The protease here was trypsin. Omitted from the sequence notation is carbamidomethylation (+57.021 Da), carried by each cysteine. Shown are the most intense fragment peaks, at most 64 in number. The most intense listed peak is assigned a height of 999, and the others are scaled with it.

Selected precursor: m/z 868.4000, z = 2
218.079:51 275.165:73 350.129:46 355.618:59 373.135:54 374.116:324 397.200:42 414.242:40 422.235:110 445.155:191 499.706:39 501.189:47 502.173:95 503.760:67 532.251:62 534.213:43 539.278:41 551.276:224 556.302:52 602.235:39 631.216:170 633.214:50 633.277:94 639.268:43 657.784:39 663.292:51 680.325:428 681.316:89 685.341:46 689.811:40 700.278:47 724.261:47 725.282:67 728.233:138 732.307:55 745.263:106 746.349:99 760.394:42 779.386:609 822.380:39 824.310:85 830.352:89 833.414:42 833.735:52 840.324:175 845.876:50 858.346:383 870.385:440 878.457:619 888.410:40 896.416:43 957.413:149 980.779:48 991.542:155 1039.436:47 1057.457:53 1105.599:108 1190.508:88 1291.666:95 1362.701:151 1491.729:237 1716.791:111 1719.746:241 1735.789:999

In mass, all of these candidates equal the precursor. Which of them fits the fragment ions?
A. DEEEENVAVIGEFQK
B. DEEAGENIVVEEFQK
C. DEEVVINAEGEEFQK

(B)

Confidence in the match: firm
Fragment annotation: b3 at 374.116, y3 at 422.235, b4 at 445.155, b5 at 502.173, int(EEFQ) at 534.213, y4 at 551.276, b6 at 631.216, y5-17 at 663.292, y5 at 680.325, b7-17 at 728.233, b7 at 745.263, y6 at 779.386, a8 at 830.352, b8-18 at 840.324, b8 at 858.346, y7 at 878.457, b9 at 957.413, y8 at 991.542, y9 at 1105.599, y11 at 1291.666, y12 at 1362.701, y13 at 1491.729, precursor at 1735.789